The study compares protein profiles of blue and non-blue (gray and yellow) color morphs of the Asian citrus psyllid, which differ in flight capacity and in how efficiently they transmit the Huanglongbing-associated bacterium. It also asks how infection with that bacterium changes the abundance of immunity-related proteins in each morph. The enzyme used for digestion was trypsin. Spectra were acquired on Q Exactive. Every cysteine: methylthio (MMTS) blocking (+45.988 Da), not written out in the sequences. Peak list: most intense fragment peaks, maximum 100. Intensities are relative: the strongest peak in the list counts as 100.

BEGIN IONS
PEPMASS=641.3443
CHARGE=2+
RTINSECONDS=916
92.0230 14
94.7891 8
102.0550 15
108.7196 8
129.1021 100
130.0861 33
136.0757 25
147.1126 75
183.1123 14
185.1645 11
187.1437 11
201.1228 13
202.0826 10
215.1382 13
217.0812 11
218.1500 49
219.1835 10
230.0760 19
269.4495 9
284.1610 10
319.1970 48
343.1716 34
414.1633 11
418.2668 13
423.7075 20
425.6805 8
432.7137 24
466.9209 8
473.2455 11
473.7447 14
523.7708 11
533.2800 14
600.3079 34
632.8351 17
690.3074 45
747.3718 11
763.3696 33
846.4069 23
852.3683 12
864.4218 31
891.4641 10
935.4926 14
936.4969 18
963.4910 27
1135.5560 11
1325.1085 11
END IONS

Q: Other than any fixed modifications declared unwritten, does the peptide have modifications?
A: Negative.

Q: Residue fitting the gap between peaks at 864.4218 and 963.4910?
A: A gap of 99.0692 fits valine (V), residue mass 99.0684.

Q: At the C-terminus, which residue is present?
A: K (lysine).

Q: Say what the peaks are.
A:
mz,ion
147.1126,y1 +K
218.1500,y2 +A
319.1970,y3 +T
418.2668,y4 +V
343.1716,b3 +RAD
600.3079,b6 +TGV
763.3696,b7 +Y
864.4218,b8 +T
432.7137,b8^2
963.4910,b9 +V
129.1021,y1-H2O
130.0861,y1-NH3
201.1228,y2-NH3
846.4069,b8-H2O
423.7075,b8-H2O^2
473.2455,b9-H2O^2
523.7708,b10-H2O^2
935.4926,a9
632.8351,precursor-NH3^2
217.0812,int. DT
136.0757,Y immonium

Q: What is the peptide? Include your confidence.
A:
#1 RADTGVYTVTAK: 99%